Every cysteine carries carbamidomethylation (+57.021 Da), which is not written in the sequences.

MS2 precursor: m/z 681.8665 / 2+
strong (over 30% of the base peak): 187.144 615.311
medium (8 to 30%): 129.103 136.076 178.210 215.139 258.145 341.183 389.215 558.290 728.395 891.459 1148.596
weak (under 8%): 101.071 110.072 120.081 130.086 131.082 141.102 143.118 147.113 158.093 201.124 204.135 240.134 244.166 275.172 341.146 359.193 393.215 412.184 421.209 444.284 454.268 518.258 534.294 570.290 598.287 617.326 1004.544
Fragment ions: none
Candidate: not identified
Neutral mass: 1361.718 Da

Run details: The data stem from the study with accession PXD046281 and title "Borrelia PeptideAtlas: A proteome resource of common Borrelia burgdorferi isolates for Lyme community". This one is from Borreliella burgdorferi. Sample details: run type: fraction series; strain: B31-5A4; extract: total proteome, high pH reversed-phase fractionation; fraction: fraction 3.